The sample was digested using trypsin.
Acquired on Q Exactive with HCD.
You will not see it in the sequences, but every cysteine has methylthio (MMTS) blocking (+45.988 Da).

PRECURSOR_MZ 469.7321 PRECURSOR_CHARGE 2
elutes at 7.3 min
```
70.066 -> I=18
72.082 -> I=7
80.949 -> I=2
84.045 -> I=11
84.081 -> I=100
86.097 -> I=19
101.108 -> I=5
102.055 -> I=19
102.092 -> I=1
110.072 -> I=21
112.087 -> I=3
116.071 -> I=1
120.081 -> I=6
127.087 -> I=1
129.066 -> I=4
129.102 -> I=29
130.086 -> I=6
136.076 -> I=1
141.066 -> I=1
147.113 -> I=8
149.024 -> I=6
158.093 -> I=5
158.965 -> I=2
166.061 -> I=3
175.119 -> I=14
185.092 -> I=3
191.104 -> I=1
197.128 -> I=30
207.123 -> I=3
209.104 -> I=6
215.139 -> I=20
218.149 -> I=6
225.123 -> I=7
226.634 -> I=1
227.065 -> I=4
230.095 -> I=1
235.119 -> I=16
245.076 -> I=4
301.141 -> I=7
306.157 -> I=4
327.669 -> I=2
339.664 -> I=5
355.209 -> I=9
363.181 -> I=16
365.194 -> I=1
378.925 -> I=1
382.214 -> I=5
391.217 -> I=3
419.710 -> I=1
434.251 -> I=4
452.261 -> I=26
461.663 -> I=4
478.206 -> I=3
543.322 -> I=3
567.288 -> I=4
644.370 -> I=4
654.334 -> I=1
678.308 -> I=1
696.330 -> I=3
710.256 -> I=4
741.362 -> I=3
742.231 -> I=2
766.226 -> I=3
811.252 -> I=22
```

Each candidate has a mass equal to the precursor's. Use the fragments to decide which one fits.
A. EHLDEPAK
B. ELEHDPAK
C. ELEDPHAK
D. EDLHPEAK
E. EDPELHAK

Answer: C

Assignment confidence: 0.99
Fragment annotation:
immonium P 70.066
immonium E-H2O 84.045
immonium K-NH3 84.081
immonium L/I 86.097
immonium K 101.108
a1 102.055
immonium H 110.072
y1-H2O 129.102
y1-NH3 130.086
y1 147.113
a2 215.139
y2 218.149
b2-H2O 225.123
y4^2 226.634
int. PHA 306.157
y6-H2O^2 339.664
y3 355.209
y4-H2O 434.251
y4 452.261
y5 567.288
y6 696.330